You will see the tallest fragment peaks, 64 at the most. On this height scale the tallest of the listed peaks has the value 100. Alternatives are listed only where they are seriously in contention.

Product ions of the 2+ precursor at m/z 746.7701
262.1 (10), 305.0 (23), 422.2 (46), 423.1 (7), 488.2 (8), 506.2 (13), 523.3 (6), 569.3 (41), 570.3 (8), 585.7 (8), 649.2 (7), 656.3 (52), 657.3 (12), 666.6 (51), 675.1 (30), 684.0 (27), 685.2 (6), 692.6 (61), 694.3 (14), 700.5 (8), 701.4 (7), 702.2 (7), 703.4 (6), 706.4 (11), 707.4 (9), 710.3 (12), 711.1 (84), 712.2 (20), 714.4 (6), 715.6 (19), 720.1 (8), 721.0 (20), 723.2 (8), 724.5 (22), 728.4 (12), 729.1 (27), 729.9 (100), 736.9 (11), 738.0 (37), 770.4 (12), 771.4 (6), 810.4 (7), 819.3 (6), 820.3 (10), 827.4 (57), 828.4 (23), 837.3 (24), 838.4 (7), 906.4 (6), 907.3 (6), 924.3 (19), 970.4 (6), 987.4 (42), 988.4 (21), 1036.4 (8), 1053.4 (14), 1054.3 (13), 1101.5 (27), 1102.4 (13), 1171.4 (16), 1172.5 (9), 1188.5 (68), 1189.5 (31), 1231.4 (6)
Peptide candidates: {"[Carbamidomethyl]-SC[Carbamidomethyl]SNC[Carbamidomethyl]GNSFC[Carbamidomethyl]SR": "80%"}
Observed mass: 1491.526 Da
Peak labels: y(2) = 262.1, b(2) = 305.0, y(3) = 422.2, y(3) iso1 = 423.1, b(4)-H2O = 488.2, b(4) = 506.2, y(4) = 569.3, y(4) iso1 = 570.3, b(5)-NH3 = 649.2, y(5) = 656.3, y(5) iso1 = 657.3, y(11)++ = 675.1, b(6) = 723.2, parent-H2O++ = 738.0, y(6) = 770.4, y(6) iso1 = 771.4, y(7)-NH3 = 810.4, b(7)-H2O = 819.3, b(7)-NH3 = 820.3, y(7) = 827.4, y(7) iso1 = 828.4, b(7) = 837.3, b(7) iso1 = 838.4, b(8)-H2O = 906.4, b(8)-NH3 = 907.3, b(8) = 924.3, y(8)-NH3 = 970.4, y(8) = 987.4, y(8) iso1 = 988.4, b(9)-H2O = 1053.4, y(9) = 1101.5, y(9) iso1 = 1102.4, y(10)-NH3 = 1171.4, y(10)-NH3 iso1 = 1172.5, y(10) = 1188.5, y(10) iso1 = 1189.5, b(10) = 1231.4

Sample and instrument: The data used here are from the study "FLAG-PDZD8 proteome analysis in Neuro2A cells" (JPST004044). The biological source of the sample is Mus musculus. The sample: strain: Neuro2A; material: cells; extract: FLAG immunoprecipitate. Protein cleavage by trypsin. Measurements were performed with LTQ Orbitrap as the instrument. Expect fragment mass errors of up to 0.5 m/z.